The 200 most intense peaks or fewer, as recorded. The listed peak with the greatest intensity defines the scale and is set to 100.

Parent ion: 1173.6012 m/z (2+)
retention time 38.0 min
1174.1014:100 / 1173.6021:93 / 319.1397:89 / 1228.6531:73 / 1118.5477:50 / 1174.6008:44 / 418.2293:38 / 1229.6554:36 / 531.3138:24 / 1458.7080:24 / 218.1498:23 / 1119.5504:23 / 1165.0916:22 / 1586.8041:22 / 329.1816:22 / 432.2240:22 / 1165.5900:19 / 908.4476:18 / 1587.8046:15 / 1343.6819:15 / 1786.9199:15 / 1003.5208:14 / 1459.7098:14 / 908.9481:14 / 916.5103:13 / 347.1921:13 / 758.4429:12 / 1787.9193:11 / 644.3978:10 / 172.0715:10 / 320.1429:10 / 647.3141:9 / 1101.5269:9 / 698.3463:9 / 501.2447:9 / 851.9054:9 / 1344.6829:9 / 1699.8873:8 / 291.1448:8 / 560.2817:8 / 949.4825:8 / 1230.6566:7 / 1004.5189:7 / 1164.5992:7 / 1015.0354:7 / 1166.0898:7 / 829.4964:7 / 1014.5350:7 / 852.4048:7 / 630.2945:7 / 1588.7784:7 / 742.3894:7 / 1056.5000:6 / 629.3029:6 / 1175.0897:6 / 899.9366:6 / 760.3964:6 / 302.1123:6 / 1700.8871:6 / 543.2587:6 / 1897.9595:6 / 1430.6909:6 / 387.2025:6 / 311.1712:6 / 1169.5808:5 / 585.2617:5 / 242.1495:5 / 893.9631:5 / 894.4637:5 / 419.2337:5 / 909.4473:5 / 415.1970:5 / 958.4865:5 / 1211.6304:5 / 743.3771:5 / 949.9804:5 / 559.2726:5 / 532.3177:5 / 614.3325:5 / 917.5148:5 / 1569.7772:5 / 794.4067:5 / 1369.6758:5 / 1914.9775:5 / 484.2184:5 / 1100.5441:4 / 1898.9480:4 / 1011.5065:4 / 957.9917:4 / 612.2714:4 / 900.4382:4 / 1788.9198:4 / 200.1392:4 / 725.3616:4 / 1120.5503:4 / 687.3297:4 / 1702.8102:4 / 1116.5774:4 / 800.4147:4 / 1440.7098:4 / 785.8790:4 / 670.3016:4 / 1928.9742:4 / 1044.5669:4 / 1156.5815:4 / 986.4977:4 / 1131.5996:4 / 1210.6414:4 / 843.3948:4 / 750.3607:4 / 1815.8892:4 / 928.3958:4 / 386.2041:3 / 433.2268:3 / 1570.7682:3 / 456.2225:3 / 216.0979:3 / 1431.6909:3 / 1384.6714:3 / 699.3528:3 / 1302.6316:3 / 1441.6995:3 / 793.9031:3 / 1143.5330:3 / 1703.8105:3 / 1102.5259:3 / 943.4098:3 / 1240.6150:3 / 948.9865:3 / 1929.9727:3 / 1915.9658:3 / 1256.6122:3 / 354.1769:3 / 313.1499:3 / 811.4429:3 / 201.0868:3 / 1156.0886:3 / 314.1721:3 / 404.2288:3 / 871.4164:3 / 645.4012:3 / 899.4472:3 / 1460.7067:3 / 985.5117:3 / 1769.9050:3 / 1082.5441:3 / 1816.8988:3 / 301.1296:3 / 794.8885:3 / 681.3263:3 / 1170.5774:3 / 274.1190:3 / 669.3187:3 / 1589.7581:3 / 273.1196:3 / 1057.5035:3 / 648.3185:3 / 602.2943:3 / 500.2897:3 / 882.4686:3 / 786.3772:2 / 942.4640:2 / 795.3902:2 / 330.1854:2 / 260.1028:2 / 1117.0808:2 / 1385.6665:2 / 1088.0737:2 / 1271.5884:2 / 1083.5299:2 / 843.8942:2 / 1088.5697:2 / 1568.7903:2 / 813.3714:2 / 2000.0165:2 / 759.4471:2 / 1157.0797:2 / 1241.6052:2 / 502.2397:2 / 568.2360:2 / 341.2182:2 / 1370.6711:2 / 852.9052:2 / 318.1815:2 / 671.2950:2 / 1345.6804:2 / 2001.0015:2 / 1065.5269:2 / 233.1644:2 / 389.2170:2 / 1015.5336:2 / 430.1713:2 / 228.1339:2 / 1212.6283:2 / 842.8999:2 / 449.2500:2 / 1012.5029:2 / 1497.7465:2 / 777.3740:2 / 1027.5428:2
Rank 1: NGFIQSLKDDPSQSANLLAEAK
Reliability: 0.99
PTMs: none; Chemical formula: C101H164N28O36; Calculated monoisotopic mass: 2345.1863 Da; Mass error: +0.7 ppm; Intensity explained: 86%; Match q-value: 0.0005; From protein: Immunoglobulin G-binding protein A (spa, P38507); Species: Staphylococcus aureus; Neutral mass: 2345.188 Da; Stretches of unproven order: S14-A15
Peak assignments:
218.1498: y2
347.1921: y3
418.2293: y4
531.3138: y5
644.3978: y6
758.4429: y7
916.5103: y9
1044.5669: y10
1131.5996: y11
1228.6531: y12
1343.6819: y13
1458.7080: y14
1586.8041: y15
793.9031: y15^2
1699.8873: y16
1786.9199: y17
893.9631: y17^2
1914.9775: y18
957.9917: y18^2
1014.5350: y19^2
1088.0737: y20^2
1116.5774: y21^2
172.0715: b2
319.1397: b3
432.2240: b4
560.2817: b5
647.3141: b6
760.3964: b7
1003.5208: b9
1118.5477: b10
1302.6316: b12
1430.6909: b13
794.8885: b15^2
1702.8102: b16
851.9054: b16^2
1815.8892: b17
908.4476: b17^2
1928.9742: b18
2000.0165: b19
1100.5441: b21^2
200.1392: y2-H2O
329.1816: y3-H2O
1027.5428: y10-NH3
1210.6414: y12-H2O
1211.6304: y12-NH3
1568.7903: y15-H2O
1569.7772: y15-NH3
1769.9050: y17-NH3
1897.9595: y18-NH3
948.9865: y18-H2O^2
949.4825: y18-NH3^2
301.1296: b3-H2O
302.1123: b3-NH3
415.1970: b4-NH3
543.2587: b5-NH3
629.3029: b6-H2O
630.2945: b6-NH3
742.3894: b7-H2O
743.3771: b7-NH3
985.5117: b9-H2O
986.4977: b9-NH3
1101.5269: b10-NH3
750.3607: b14-H2O^2
785.8790: b15-H2O^2
842.8999: b16-H2O^2
843.3948: b16-NH3^2
899.4472: b17-H2O^2
899.9366: b17-NH3^2
291.1448: a3
404.2288: a4
1164.5992: precursor-H2O^2
1165.0916: precursor-NH3^2
1173.6021: precursor^2
201.0868: internal AE
216.0979: internal QS
228.1339: internal NL
242.1495: internal IQ
273.1196: internal SAN
313.1499: internal PSQ
314.1721: internal LAE
318.1815: internal GFI
341.2182: internal NLL
386.2041: internal SANL
389.2170: internal FIQ
585.2617: internal PSQSAN
320.1429: b3 iso1
330.1854: y3-H2O iso1
419.2337: y4 iso1
433.2268: b4 iso1
532.3177: y5 iso1
645.4012: y6 iso1
648.3185: b6 iso1
759.4471: y7 iso1
786.3772: b15-H2O^2 iso1
794.4067: y15^2 iso1
795.3902: b15^2 iso1
843.8942: b16-NH3^2 iso1
852.4048: b16^2 iso1
852.9052: b16^2 iso2
894.4637: y17^2 iso1
900.4382: b17-NH3^2 iso1
908.9481: b17^2 iso1
909.4473: b17^2 iso2
917.5148: y9 iso1
949.9804: y18-NH3^2 iso1
958.4865: y18^2 iso1
1004.5189: b9 iso1
1015.0354: y19^2 iso1
1015.5336: y19^2 iso2
1088.5697: y20^2 iso1
1102.5259: b10-NH3 iso1
1117.0808: y21^2 iso1
1119.5504: b10 iso1
1120.5503: b10 iso2
1165.5900: precursor-NH3^2 iso1
1166.0898: precursor-NH3^2 iso2
1174.1014: precursor^2 iso1
1174.6008: precursor^2 iso2
1212.6283: y12-NH3 iso1
1229.6554: y12 iso1
1230.6566: y12 iso2
1344.6829: y13 iso1
1345.6804: y13 iso2
1431.6909: b13 iso1
1459.7098: y14 iso1
1460.7067: y14 iso2
1570.7682: y15-NH3 iso1
1587.8046: y15 iso1
1700.8871: y16 iso1
1703.8105: b16 iso1
1787.9193: y17 iso1
1788.9198: y17 iso2
1816.8988: b17 iso1
1898.9480: y18-NH3 iso1
1915.9658: y18 iso1
1929.9727: b18 iso1

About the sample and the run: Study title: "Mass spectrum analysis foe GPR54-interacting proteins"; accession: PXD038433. The sample comes from Mus musculus. Sample details: strain: RAW264.7; material: macrophage cell line whole-cell lysate; time: 20 minutes; extract: anti-Gpr54 immunoprecipitation, on-bead tryptic digest. Proteolysis was carried out with trypsin. Acquisition: HCD on Q Exactive.